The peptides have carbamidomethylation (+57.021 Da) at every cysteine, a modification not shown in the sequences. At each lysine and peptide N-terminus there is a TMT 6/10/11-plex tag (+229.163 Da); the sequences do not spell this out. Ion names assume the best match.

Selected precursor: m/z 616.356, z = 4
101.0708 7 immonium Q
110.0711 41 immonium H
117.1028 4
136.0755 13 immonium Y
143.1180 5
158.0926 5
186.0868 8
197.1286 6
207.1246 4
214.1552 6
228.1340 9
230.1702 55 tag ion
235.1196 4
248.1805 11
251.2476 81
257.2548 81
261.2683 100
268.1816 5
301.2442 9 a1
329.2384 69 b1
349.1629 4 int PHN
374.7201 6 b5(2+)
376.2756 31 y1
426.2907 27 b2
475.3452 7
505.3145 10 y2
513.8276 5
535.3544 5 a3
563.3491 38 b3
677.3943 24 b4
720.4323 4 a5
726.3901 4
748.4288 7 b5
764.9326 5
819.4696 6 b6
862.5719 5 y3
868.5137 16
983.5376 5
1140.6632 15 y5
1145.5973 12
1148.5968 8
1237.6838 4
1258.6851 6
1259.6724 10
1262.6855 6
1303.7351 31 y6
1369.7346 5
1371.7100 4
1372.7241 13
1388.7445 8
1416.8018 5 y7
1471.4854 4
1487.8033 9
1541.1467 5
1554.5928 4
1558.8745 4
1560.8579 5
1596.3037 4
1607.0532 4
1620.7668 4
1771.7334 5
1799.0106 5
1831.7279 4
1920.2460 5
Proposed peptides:
- VPHNAAVQIYDYKEK (prob. 99%)
Modifications: only the fixed ones | Bonds covered: 12 of 14 | Measured neutral mass: 2461.395 Da

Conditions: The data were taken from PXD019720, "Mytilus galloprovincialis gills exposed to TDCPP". The sample comes from Mytilus galloprovincialis. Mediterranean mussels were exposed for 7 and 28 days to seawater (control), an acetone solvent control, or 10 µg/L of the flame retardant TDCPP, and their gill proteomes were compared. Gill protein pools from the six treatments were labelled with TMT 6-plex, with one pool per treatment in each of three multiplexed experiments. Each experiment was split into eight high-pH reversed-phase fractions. The sample: run type: fraction series; material: gills; mixed conditions: control, solvent control (acetone) and TDCPP 10 µg/L at 7 and 28 days; extract: high pH reversed-phase peptide fraction; fraction: fraction 6. For digestion, trypsin was used. The data come from LTQ Orbitrap Elite.